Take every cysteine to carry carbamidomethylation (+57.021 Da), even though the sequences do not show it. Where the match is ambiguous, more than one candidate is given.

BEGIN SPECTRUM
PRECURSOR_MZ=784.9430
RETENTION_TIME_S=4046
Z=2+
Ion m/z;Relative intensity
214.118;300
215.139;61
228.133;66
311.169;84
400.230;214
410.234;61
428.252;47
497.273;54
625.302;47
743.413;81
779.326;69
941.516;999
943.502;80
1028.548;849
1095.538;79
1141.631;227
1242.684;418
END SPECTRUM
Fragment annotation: 941.516 is y8, 1028.548 is y9, 1242.684 is y11, 214.118 is b2, 1141.631 is y10, 400.230 is y3, 743.413 is y6, 228.133 is internal NI, 410.234 is b4-H2O, 215.139 is internal IT, 428.252 is b4
Sequence: VNITLSPTPFVPQR
Posterior probability: 99%
Chemical formula: C72H117N19O20
Mass error: -0.5 ppm
Explained intensity: 89%
Bonds covered: 7 of 13
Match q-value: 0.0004
Neutral mass: 1567.871 Da

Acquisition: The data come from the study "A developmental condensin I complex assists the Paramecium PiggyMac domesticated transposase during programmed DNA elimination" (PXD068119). Sample origin: Paramecium tetraurelia. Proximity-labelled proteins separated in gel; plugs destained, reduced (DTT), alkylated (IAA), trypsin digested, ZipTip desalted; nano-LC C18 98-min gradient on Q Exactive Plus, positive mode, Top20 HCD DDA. Proteolysis: trypsin.